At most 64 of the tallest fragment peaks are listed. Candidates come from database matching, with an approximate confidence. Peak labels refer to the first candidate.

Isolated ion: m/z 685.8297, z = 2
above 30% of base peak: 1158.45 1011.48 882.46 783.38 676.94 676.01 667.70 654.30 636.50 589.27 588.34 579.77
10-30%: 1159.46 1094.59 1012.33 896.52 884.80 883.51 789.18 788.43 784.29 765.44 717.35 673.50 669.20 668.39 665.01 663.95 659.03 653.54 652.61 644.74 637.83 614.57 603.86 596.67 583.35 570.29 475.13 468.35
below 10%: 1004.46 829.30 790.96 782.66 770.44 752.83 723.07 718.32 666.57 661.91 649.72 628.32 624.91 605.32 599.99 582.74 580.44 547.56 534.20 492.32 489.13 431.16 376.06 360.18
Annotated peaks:
y4: 468.35
y5 +D: 583.35
y6 +A: 654.30
y7 +E: 783.38
y8 +L: 896.52
y9 +D: 1011.48
y10 +M(ox): 1158.45
y10²⁺: 579.77
y11²⁺ +L: 636.50
b3 +VLM(ox): 360.18
b4 +D: 475.13
b5 +L: 588.34
b6 +E: 717.35
b7 +A: 788.43
b9 +DT: 1004.46
b5-H2O: 570.29
b7-H2O: 770.44
prec-H2O²⁺: 676.94
y7+i: 784.29
y9+i: 1012.33
y10+i: 1159.46
Top hit: VLM(ox)DLEADTGYK
Posterior probability: 99%
Modified residues: oxidation on M3 | Chemical formula: C59H95N13O22S | Monoisotopic mass: 1369.6435 Da | Error: +1.0 ppm | Bonds covered: 9 of 11 | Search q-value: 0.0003 | Protein: TPM domain-containing protein (KP509_33G026500, A0A8T2QN19) | Location: 168-179 | Measured neutral mass: 1369.645 Da | Order not shown by the fragments: G10-K12

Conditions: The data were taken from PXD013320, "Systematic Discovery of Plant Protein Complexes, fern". Sample origin: Ceratopteris richardii. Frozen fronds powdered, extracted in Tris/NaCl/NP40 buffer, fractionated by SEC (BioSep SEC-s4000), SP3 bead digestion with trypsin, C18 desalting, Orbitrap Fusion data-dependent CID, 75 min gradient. Sample details: run type: fraction series; material: frond extract; extract: native extract, size exclusion chromatography. Protease used: trypsin. The instrument used was Orbitrap Fusion. MS2 resolution: low (0.5 m/z tolerance).